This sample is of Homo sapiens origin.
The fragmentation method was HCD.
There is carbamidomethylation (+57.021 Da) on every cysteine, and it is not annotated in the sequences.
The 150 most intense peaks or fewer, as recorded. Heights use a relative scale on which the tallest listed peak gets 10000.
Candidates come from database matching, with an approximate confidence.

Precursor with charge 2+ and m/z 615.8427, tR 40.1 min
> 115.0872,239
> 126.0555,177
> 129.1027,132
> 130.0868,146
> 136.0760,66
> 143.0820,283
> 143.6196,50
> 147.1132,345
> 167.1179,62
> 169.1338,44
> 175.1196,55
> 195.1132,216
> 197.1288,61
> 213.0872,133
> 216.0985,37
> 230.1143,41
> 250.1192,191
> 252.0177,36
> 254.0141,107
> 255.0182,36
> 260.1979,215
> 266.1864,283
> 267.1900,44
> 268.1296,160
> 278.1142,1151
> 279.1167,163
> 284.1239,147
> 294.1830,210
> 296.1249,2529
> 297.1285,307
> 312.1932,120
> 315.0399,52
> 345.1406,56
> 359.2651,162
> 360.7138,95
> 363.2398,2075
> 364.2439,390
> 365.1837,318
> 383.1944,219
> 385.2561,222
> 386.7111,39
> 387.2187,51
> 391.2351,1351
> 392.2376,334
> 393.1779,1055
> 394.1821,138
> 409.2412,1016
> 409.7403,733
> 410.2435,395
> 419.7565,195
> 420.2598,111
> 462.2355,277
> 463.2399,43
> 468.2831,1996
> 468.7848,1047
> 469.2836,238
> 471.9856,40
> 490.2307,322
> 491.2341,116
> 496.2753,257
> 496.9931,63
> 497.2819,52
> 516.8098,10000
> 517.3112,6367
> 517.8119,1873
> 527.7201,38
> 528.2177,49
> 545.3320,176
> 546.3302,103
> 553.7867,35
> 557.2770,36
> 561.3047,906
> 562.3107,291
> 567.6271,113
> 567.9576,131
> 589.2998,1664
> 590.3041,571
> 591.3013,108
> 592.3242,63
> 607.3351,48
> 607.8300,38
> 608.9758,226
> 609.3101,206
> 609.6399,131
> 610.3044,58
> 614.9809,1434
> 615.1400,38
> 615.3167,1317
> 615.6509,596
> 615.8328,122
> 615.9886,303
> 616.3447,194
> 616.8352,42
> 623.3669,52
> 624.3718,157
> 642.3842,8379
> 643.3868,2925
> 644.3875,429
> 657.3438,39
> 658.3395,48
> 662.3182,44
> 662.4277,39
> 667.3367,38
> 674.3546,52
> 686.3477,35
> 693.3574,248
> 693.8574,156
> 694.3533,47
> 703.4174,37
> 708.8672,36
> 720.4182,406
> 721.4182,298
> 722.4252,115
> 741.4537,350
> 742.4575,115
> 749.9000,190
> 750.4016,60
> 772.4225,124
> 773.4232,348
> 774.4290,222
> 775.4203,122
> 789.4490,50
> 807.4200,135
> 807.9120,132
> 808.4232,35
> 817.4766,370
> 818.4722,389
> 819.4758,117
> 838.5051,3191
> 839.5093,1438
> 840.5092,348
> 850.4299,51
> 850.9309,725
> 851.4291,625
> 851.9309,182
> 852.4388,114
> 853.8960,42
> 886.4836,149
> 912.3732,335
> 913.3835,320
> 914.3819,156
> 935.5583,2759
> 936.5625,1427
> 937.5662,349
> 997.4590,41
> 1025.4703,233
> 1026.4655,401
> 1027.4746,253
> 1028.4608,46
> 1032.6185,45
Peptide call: [Gln->pyro-Glu]-QSPPPVPGEVLK, probability 0.99
PTMs: cyclisation to pyroglutamate on the N-terminus
Calculated mass: 1229.6656 Da
Order not fixed by the main ion series: Q1-S2, G8-E9
Fragment annotation: y1+ (147.1132), y2+ (260.1979), y3+ (359.2651), y5+ (545.3320), y6+ (642.3842), y7+ (741.4537), y8+ (838.5051), y8++ (419.7565), y9+ (935.5583), y9++ (468.2831), y10+ (1032.6185), y10++ (516.8098), b3+ (296.1249), b4+ (393.1779), b5+ (490.2307), b6+ (589.2998), b7+ (686.3477), y1-H2O+ (129.1027), y1-NH3+ (130.0868), y6-H2O+ (624.3718), b3-H2O+ (278.1142), a3+ (268.1296), a4+ (365.1837), a5+ (462.2355), a6+ (561.3047), int PP-CO (167.1179), int PV-CO (169.1338), int PP (195.1132), int PV (197.1288), int PGE (284.1239), int PPV (294.1830), int VPGE (383.1944), int PPPV (391.2351), int PGEVL (496.2753), b3-H2O+ isotope (279.1167), b3+ isotope (297.1285), int PPPV isotope (392.2376), b4+ isotope (394.1821), y8++ isotope (420.2598), a5+ isotope (463.2399), y9++ isotope (468.7848), y9++ 2nd isotope (469.2836), b5+ isotope (491.2341), int PGEVL isotope (497.2819), y10++ isotope (517.3112), y10++ 2nd isotope (517.8119), y5+ isotope (546.3302), a6+ isotope (562.3107), b6+ isotope (590.3041), y6+ isotope (643.3868), y6+ 2nd isotope (644.3875), y7+ isotope (742.4575), y8+ isotope (839.5093), y8+ 2nd isotope (840.5092), y9+ isotope (936.5625), y9+ 2nd isotope (937.5662)